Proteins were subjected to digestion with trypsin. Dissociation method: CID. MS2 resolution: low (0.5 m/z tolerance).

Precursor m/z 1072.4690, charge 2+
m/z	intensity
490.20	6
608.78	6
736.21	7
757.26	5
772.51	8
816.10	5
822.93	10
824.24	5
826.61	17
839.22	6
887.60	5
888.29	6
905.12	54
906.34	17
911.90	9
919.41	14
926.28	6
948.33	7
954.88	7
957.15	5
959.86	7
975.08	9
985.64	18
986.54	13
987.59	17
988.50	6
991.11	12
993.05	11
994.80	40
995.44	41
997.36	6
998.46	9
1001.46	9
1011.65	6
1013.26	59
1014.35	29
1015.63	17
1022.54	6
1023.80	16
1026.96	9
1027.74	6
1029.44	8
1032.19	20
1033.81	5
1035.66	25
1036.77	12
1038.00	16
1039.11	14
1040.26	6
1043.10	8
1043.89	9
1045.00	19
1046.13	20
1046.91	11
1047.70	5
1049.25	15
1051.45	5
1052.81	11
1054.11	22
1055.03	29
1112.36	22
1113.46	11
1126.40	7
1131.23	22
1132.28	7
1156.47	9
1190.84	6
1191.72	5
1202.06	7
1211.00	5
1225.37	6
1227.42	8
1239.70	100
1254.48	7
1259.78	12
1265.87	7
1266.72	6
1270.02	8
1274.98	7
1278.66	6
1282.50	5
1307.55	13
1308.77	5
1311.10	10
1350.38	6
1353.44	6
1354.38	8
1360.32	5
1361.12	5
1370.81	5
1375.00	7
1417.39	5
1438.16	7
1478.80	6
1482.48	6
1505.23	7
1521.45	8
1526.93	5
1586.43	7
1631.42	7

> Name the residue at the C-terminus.
Arginine [R].

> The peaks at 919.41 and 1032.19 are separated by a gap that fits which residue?
The residue mass of leucine or isoleucine (L/I) is 113.08, which matches the gap of 112.78.

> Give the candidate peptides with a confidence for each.
MTVNESEQLVSCSMDDTVR
Conf.: confident

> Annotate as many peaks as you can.
ion	m/z
y4	490.20
y6	736.21
b8	919.41
y8	926.28
y9	1013.26
b9	1032.19
y10	1112.36
b10	1131.23
b10 13C	1132.28
y11	1225.37
y12	1353.44
y13	1482.48
b14-H2O	1521.45

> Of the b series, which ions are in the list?
b8, b9 and b10.

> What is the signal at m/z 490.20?
Assignment for m/z 490.20: y4, i.e. the last 4 residues (DTVR), charge 1+.